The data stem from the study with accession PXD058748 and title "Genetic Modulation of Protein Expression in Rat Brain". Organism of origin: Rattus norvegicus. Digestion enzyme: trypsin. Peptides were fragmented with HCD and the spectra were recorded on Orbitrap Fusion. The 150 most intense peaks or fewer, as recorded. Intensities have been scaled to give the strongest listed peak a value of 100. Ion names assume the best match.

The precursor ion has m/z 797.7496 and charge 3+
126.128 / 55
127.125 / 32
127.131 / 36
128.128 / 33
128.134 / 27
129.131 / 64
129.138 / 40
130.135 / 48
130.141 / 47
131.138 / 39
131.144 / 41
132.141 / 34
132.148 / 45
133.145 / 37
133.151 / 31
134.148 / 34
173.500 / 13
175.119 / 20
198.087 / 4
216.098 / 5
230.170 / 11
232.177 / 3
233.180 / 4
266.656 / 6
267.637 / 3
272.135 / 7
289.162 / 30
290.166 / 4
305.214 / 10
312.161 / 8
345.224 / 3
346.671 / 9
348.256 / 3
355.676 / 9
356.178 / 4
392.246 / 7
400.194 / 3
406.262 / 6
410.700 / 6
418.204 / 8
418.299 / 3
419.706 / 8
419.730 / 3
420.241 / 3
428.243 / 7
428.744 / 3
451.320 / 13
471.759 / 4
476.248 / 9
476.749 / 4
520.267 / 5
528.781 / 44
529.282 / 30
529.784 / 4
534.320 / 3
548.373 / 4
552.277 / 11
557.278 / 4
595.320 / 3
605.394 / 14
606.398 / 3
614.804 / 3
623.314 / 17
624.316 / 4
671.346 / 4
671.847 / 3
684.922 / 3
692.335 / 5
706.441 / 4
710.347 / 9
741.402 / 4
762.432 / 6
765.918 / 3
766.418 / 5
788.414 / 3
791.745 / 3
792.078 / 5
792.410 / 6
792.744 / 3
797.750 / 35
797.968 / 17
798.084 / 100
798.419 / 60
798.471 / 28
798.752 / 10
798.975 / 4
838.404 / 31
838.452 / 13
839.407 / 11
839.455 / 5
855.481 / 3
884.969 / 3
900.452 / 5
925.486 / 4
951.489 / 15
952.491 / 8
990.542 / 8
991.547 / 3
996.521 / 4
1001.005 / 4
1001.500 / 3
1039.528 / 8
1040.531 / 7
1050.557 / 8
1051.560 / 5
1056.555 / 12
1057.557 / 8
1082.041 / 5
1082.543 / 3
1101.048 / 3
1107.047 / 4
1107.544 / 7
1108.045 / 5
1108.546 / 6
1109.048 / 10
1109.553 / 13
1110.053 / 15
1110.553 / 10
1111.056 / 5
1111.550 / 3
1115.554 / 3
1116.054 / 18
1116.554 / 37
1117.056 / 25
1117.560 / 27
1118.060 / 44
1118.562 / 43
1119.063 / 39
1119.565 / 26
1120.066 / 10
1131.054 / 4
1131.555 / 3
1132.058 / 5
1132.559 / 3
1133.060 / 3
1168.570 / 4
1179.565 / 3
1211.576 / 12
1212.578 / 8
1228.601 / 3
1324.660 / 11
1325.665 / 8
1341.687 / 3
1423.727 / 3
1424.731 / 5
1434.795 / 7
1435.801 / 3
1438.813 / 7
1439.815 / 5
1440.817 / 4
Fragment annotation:
175.119: y1
289.162: y2
418.204: y3
855.481: y7
428.243: y7++
471.759: y8++
1056.555: y9
528.781: y9++
1228.601: y11
614.804: y11++
1341.687: y12
671.346: y12++
884.969: y16++
392.246: b1
552.277: b2
623.314: b3
710.347: b4
838.404: b5
951.489: b6
1050.557: b7
272.135: y2-NH3
400.194: y3-H2O
557.278: y4-NH3
741.402: y6-NH3
838.452: y7-NH3
419.730: y7-NH3++
925.486: y8-NH3
1039.528: y9-NH3
520.267: y9-NH3++
1211.576: y11-NH3
1324.660: y12-NH3
1423.727: y13-NH3
692.335: b4-H2O
595.320: a3
791.745: prec-H2O+++
792.078: prec-NH3+++
797.750: prec+++
198.087: internal SQ-H2O
216.098: internal SQ
305.214: whole tag
126.128: reporter ion
127.125: reporter ion
127.131: reporter ion
128.128: reporter ion
128.134: reporter ion
129.131: reporter ion
129.138: reporter ion
130.135: reporter ion
130.141: reporter ion
131.138: reporter ion
131.144: reporter ion
132.141: reporter ion
132.148: reporter ion
133.145: reporter ion
133.151: reporter ion
134.148: reporter ion
290.166: y2 isotope
428.744: y7++ isotope
529.282: y9++ isotope
529.784: y9++ 2nd isotope
624.316: b3 isotope
671.847: y12++ isotope
792.410: prec-NH3+++ isotope
792.744: prec-NH3+++ 2nd isotope
839.407: b5 isotope
839.455: y7-NH3 isotope
952.491: b6 isotope
1040.531: y9-NH3 isotope
1051.560: b7 isotope
1057.557: y9 isotope
1212.578: y11-NH3 isotope
1325.665: y12-NH3 isotope
1424.731: y13-NH3 isotope
Best match: [TMTpro]-SC[Carbamidomethyl]ASQLVLGDNSPALRENR
Probability correct: 99%
Modifications: a TMTpro tag on the N-terminus and carbamidomethylation on C2
Monoisotopic mass: 2390.2297 Da
Precursor mass error: -1.1 ppm
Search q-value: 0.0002
From protein: Aspartate aminotransferase, cytoplasmic (Got1, P13221)
Observed mass: 2390.227 Da
Residues the ladder does not order: G9-D10, P13-R16